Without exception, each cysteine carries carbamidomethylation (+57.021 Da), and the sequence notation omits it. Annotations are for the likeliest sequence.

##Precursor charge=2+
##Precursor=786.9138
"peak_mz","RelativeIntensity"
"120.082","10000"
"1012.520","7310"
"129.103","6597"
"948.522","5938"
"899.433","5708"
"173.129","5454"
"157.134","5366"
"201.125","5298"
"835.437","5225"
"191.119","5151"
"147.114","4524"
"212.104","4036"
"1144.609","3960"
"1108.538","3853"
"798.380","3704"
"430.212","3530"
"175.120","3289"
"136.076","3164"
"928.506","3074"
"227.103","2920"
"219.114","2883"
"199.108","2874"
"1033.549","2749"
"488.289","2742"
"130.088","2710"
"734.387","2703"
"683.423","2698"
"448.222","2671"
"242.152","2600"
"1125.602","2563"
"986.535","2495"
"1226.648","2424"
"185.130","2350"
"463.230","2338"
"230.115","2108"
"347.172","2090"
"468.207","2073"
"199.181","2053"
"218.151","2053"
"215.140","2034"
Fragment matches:
120.082 immonium F
129.103 y1-H2O
130.088 y1-NH3
136.076 immonium Y
147.114 y1
191.119 a2
201.125 y2-NH3
212.104 internal QT-H2O
215.140 internal TL
218.151 y2
219.114 b2
230.115 internal QT
347.172 b3
430.212 b4-H2O
448.222 b4
488.289 y5
734.387 y7-CH4SO
798.380 y7
835.437 y8-CH4SO
899.433 y8
948.522 y9-CH4SO
1012.520 y9
1125.602 y10
1226.648 y11
Peptide: AFQTLLTYM[+15.9949]GNVAK
Confidence: 99%
PTMs: oxidation on M9
Formula: C71H113N17O21S
Precursor mass error: +7.2 ppm
Matched intensity: 66%
Cleavages seen: 9 of 13

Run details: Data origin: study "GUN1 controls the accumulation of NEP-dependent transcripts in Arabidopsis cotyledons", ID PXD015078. Taxonomy: Arabidopsis thaliana. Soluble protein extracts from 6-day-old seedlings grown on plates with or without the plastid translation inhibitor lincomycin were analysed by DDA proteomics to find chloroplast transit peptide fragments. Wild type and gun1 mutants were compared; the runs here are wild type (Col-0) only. Conditions of this sample: strain: Col-0; genotype: wild type; material: seedlings (cotyledons); treatment: lincomycin; time: 6 days after sowing; extract: soluble protein fraction. The proteins had been digested by trypsin. Run on Q Exactive.